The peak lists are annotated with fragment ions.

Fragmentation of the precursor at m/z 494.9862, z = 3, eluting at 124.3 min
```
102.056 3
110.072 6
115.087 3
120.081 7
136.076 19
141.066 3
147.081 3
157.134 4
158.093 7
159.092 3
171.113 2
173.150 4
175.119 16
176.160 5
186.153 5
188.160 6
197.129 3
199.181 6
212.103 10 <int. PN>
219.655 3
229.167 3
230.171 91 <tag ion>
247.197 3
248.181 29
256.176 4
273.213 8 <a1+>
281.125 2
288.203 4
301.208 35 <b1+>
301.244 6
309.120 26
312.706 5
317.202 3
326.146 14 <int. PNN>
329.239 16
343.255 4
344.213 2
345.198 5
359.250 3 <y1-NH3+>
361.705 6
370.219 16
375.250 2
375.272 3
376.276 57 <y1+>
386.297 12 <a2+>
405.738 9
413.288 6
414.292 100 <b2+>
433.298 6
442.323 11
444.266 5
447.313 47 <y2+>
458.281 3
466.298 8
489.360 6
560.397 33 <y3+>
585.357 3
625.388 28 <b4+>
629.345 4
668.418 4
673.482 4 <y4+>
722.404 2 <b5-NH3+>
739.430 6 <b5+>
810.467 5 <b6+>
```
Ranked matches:
#1 (tmt)-AIPNNAIIAK(tmt): almost certain
Modified residues: a TMT 6/10/11-plex tag on the N-terminus and a TMT 6/10/11-plex tag on K10
Elemental formula: C62[13C]8H121N15[15N]2O17
Precursor mass error: +2.2 ppm
Share of listed intensity explained: 59%
Bond coverage: 8 of 9
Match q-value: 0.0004

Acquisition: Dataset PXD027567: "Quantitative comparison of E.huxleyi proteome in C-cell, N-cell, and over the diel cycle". This sample is of Emiliania huxleyi origin. Peptides were generated by digestion with trypsin. Fragmentation by HCD; spectra measured on Q Exactive HF.